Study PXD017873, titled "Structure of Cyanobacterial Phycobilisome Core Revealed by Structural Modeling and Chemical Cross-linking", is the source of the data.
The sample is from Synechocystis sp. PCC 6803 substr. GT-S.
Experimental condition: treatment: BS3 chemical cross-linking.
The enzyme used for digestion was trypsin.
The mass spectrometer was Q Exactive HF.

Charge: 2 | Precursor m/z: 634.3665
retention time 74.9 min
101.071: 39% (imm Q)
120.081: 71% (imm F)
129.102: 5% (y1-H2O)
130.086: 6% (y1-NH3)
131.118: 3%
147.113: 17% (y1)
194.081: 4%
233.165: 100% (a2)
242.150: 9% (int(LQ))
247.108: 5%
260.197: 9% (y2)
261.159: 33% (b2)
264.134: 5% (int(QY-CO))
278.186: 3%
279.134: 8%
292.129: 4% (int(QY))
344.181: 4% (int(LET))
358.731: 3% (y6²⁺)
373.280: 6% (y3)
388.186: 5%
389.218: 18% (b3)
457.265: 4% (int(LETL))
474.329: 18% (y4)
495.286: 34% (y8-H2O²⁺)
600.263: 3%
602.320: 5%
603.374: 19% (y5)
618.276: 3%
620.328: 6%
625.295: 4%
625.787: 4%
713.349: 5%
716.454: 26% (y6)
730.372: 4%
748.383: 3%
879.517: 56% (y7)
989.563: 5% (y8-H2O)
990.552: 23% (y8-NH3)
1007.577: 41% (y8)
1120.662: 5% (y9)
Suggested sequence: FLQYLETLIK [near certain]
PTMs: none
Chemical formula: C62H98N12O16
Error: -3.1 ppm
Share of listed intensity explained: 90%
Backbone bonds with an ion: 9 of 9
Protein: Sll0815 protein (sll0815, P74042)
Location: 234-243
Protein's organism: Synechocystis sp.
Measured neutral mass: 1266.718 Da